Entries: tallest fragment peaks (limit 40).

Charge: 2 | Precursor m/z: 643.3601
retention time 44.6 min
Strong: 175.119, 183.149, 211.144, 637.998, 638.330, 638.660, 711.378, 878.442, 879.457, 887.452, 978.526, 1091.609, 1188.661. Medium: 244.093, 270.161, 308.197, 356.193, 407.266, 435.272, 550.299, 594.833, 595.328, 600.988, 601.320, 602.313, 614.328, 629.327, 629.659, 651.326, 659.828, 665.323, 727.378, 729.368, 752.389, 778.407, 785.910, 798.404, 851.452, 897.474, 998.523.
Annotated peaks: {"175.119": "y1", "435.272": "y3", "550.299": "y4", "665.323": "y5", "778.407": "y6", "879.457": "y7", "978.526": "y8", "1091.609": "y9", "1188.661": "y10", "594.833": "y10(2+)", "308.197": "b3", "407.266": "b4", "851.452": "b8", "183.149": "PI-CO internal", "211.144": "PI internal"}
Best hit: PPIVTLDDLFR [99%]
PTMs: none | Molecular formula: C60H96N14O17 | Theoretical neutral mass: 1284.7078 Da | Intensity explained: 50% | Cleavages seen: 9 of 10 | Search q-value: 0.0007 | Order taken from the database: L9-F10

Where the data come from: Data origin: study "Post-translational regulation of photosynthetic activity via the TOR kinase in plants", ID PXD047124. Source organism: Nicotiana benthamiana. Experimental condition: material: leaf; treatment: vehicle (DMSO). Peptides were produced with trypsin as the protease. Mass spectrometer: Q Exactive. Fragmentation method: HCD.